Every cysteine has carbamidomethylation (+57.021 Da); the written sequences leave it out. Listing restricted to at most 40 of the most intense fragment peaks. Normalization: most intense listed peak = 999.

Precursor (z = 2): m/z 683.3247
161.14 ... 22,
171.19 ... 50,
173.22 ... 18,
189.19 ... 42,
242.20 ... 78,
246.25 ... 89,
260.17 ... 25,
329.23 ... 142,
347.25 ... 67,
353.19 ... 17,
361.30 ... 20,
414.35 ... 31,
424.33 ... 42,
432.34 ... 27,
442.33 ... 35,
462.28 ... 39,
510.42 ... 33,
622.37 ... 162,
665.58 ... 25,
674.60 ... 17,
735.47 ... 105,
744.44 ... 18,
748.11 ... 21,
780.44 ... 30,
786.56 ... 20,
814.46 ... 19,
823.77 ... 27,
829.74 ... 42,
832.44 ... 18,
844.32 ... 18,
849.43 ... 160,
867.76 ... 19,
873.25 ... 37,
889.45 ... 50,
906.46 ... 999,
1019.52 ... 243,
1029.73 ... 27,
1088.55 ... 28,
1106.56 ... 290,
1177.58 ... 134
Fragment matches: y8 (906.46); y10 (1106.56); y9 (1019.52); y5 (622.37); y7 (849.43); b4-H2O (329.23); y11 (1177.58); y6 (735.47); y2 (246.25); b3-H2O (242.20); b4 (347.25); b2-H2O (171.19); y8-NH3 (889.45); b2 (189.19); y4 (462.28); b5-H2O (442.33); y9^2+ (510.42); y10-H2O (1088.55); a5 (432.34); b3 (260.17); a2 (161.14); y3 (361.30); b8 (744.44); y7-NH3 (832.44)
Match: TSASIGNLCTDAR
ID confidence: high, 99%
Mods: only the fixed ones
Chemical formula: C53H92N18O22S
Theoretical neutral mass: 1364.6354 Da
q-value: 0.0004
From protein: Myelin proteolipid protein isoform X1 (PLP1, A0ABM5EVG8)
Position in protein: 229-241
Organism: Pogona vitticeps
Stretches of unproven order: T1-S2, A12-R13

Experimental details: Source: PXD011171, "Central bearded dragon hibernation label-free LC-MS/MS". In terms of species, the sample is from Pogona vitticeps. The digest was prepared with trypsin. MS instrument: Orbitrap Fusion Lumos. Fragment masses are of low resolution, good to about 0.5 m/z.